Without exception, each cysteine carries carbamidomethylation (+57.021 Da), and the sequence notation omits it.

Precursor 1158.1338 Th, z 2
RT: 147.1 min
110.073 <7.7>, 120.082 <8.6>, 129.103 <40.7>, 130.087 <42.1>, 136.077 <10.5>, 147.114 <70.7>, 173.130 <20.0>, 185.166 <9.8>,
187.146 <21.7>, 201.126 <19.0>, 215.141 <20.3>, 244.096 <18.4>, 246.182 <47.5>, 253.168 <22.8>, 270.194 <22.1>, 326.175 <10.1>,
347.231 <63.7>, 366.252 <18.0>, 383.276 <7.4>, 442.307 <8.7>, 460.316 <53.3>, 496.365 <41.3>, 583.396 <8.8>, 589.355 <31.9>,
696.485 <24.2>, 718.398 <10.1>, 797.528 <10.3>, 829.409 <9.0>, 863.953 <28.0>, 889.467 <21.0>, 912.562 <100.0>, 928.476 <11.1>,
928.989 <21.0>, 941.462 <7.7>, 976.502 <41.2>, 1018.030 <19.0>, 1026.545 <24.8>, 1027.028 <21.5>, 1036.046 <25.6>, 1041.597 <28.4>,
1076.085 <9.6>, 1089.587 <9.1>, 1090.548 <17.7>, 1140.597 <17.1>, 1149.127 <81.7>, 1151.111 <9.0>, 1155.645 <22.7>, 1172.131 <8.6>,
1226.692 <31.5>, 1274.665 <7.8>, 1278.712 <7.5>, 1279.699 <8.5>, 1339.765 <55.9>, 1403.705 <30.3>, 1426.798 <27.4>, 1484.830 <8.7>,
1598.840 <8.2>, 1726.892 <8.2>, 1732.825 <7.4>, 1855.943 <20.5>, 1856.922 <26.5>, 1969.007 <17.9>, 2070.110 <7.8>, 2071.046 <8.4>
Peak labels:
y_1	147.114
y_2	246.182
y_3	347.231
y_4	460.316
y_5	589.355
y_6	718.398
y_8	889.467
y_9	976.502
y_10	1089.587
y_12	1274.665
y_13	1403.705
b_2	270.194
b_3	383.276
b_4	496.365
b_5	583.396
b_6	696.485
b_7	797.528
b_8	912.562
b_9	1041.597
b_10	1155.645
b_11	1226.692
b_12	1339.765
b_13	1426.798
b_16	1726.892
b_16++	863.953
b_17	1855.943
b_17++	928.476
b_18	1969.007
b_19	2070.110
y_1-H2O	129.103
y_1-NH3	130.087
y_4-H2O	442.307
b_2-NH3	253.168
b_3-NH3	366.252
b_19-H2O++	1026.545
b_19-NH3++	1027.028
b_20-H2O++	1076.085
prec-H2O++	1149.127
internal-IS-CO	173.130
internal-LT-CO	187.146
internal-IS	201.126
internal-LT	215.141
internal-EN	244.096
Peptide matches: {"IRLISLTDENALSGNEELTVK": 0.99}
Formula: C99H171N27O36 | Calculated monoisotopic mass: 2314.2380 Da | Precursor error: +6.5 ppm | Intensity explained: 83% | Cleavages seen: 18 of 20 | Protein: Endoplasmin (HSP90B1, P14625) | Species: Homo sapiens | Precursor neutral mass: 2314.253 Da

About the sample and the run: Biological source: Homo sapiens. Sample conditions: method: Q Exactive, LC-MS/MS. The protein sample was treated with trypsin for digestion. Peptides were fragmented with HCD.